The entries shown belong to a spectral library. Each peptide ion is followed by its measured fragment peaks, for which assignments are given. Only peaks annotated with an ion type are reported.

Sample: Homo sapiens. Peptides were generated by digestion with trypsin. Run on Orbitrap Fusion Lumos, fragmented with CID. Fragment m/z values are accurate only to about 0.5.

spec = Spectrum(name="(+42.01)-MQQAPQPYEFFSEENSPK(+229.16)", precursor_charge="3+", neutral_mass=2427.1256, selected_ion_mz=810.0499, ms2=[(302.12, 29, "b2"), (376.31, 30, "y1"), (430.23, 69, "b3"), (473.36, 140, "y2"), (474.30, 47, "y2 iso1"), (501.24, 269, "b4"), (502.20, 80, "b4 iso1"), (560.40, 43, "y3"), (674.41, 26, "y4"), (675.43, 15, "y4 iso1"), (964.93, 1000, "y14++"), (999.94, 23, "y15++")])
Match confidence: 99%

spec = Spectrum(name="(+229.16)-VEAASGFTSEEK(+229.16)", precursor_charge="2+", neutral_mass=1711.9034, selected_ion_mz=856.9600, ms2=[(301.26, 267, "a1"), (329.29, 530, "b1"), (376.30, 546, "y1"), (430.31, 139, "a2"), (458.30, 1000, "b2"), (459.35, 408, "b2 iso1"), (505.37, 542, "y2"), (529.41, 812, "b3"), (530.36, 325, "b3 iso1"), (600.43, 730, "b4"), (634.40, 216, "y3"), (687.49, 459, "b5"), (721.47, 449, "y4"), (726.45, 151, "b6-H2O"), (744.50, 416, "b6"), (745.53, 217, "b6 iso1"), (822.53, 479, "y5"), (891.57, 316, "b7"), (969.59, 206, "y6"), (992.57, 169, "b8"), (1026.67, 489, "y7"), (1113.64, 536, "y8"), (1184.66, 454, "y9"), (1208.66, 183, "b10"), (1255.77, 401, "y10"), (1337.75, 178, "b11"), (1367.78, 206, "y11-NH3"), (1384.82, 338, "y11")])
Match confidence: 99%

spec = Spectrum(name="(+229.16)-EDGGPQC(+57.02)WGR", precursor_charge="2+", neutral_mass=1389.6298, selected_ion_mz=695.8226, ms2=[(331.28, 44, "a1"), (359.26, 107, "b1"), (401.24, 25, "y3-NH3"), (402.31, 35, "y6++"), (418.27, 35, "y3"), (474.30, 737, "b2"), (531.32, 48, "b3"), (561.33, 29, "y4-NH3"), (578.36, 49, "y4"), (588.35, 126, "b4"), (687.12, 203, "precursor-H2O++"), (803.46, 61, "y6"), (813.47, 146, "b6"), (860.50, 55, "y7"), (900.49, 27, "y8-NH3"), (917.50, 1000, "y8"), (945.55, 28, "a7"), (956.51, 23, "b7-NH3"), (973.50, 148, "b7"), (1014.44, 20, "y9-H2O"), (1032.53, 158, "y9"), (1159.60, 36, "b8"), (1216.62, 70, "b9")])
Match confidence: 99%

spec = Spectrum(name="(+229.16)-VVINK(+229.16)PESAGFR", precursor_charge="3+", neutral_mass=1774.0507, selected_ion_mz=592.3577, ms2=[(329.29, 232, "b1"), (428.33, 256, "b2"), (506.89, 772, "b5++"), (537.35, 397, "y5"), (541.38, 375, "b3"), (586.47, 812, "precursor-H2O+++"), (620.10, 687, "b7++"), (674.50, 396, "y10++"), (699.13, 241, "b9++"), (724.12, 1000, "y11++"), (727.52, 575, "b10++"), (763.44, 414, "y7"), (800.86, 604, "b11++")])
Match confidence: 99%

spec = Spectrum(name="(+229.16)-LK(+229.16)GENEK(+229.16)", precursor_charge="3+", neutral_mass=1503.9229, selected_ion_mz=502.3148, ms2=[(343.12, 151, "b1"), (376.29, 710, "y1"), (377.26, 82, "y1 iso1"), (443.87, 642, "b4++"), (496.51, 1000, "precursor-H2O+++"), (565.35, 499, "b6++"), (581.88, 435, "y6++"), (619.39, 329, "y3"), (805.49, 98, "y5")])
Match confidence: 95%